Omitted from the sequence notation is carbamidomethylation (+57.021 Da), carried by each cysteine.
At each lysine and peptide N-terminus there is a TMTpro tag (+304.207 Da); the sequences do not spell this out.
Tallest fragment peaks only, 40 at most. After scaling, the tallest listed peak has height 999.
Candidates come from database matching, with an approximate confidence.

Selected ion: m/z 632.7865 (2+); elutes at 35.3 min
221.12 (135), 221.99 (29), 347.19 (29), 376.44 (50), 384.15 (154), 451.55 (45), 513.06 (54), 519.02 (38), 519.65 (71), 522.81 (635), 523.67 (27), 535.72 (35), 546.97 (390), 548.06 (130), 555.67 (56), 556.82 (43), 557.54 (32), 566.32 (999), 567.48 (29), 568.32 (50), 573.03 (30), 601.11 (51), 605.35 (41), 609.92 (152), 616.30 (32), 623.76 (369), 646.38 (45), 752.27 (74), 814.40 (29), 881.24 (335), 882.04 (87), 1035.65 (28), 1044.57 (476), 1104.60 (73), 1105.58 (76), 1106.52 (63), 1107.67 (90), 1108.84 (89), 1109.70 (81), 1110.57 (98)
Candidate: ADNFEYSD
Match confidence: 0.99
Close rivals: n/a
Molecular formula: C49[13C]7H78N10[15N]2O21
Monoisotopic mass: 1263.5580 Da
Matched intensity: 33%
Bonds covered: 5 of 7
From protein: Phosphoglucomutase-1 (Pgm1, Q9D0F9)
Protein's organism: Mus musculus
Precursor neutral mass: 1263.558 Da
Fragment ions: y2 at 221.12 | b1 at 376.44 | y3 at 384.15 | y4 at 513.06 | b3 at 605.35 | precursor-H2O++ at 623.76 | b4 at 752.27 | b5 at 881.24 | b5 iso1 at 882.04 | b6 at 1044.57

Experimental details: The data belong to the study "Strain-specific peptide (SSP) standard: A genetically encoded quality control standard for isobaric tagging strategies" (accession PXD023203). This sample is of Mus musculus origin. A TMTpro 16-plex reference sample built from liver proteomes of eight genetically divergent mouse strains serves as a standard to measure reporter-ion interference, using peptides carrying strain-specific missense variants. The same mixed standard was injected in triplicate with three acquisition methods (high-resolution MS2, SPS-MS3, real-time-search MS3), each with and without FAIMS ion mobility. Conditions of this sample: material: liver; mixed channels: liver from 8 mouse strains (129S1/SvImJ, A/J, C57BL/6J, CAST/EiJ, NOD/ShiLtJ, NZO/HlLtJ, PWK/PhJ, WSB/EiJ). Protease for the digest: trypsin. Acquisition: CID on Orbitrap Eclipse. MS2 resolution: low (0.5 m/z tolerance).